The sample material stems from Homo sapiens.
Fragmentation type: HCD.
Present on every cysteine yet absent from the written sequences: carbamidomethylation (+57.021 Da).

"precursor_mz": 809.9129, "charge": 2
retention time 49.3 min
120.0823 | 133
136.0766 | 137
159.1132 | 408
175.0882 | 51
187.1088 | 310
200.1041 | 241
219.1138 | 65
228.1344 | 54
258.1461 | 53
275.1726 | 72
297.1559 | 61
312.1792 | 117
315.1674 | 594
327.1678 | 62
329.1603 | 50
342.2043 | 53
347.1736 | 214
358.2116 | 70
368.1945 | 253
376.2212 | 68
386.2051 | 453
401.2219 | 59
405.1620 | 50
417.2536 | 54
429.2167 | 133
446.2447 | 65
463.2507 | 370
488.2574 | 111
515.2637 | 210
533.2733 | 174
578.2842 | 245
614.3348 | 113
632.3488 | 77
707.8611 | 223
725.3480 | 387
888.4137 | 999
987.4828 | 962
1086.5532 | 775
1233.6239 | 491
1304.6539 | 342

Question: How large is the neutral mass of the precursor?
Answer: Mass (neutral) 1617.811 Da, computed as (m/z − 1.00728) × 2.

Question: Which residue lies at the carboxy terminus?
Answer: K, lysine.

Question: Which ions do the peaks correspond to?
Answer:
y2 +QK: 275.1726
y3 +T: 376.2212
y4 +S: 463.2507
y5 +D: 578.2842
y6 +F: 725.3480
y7 +Y: 888.4137
y8 +V: 987.4828
y9 +V: 1086.5532
y10 +F: 1233.6239
y11 +A: 1304.6539
b2 +SV: 187.1088
b3 +Q: 315.1674
b4 +A: 386.2051
b5 +F: 533.2733
b6 +V: 632.3488
y2-NH3: 258.1461
y3-H2O: 358.2116
y12-H2O(2+): 707.8611
b3-H2O: 297.1559
b4-H2O: 368.1945
b5-H2O: 515.2637
b6-H2O: 614.3348
a2: 159.1132
int. QA: 200.1041
int. AF: 219.1138
int. VQ: 228.1344
int. QAF: 347.1736
int. AFVV: 417.2536
int. VQAF: 446.2447
F immonium: 120.0823
Y immonium: 136.0766

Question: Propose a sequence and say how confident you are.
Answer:
* SVQAFVVYFDSTQK (prob. 0.99)

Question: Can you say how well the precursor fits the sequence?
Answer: Against the calculated m/z of 809.9092, the error is +4.6 ppm.

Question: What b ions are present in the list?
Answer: b2, b3, b4, b5 and b6.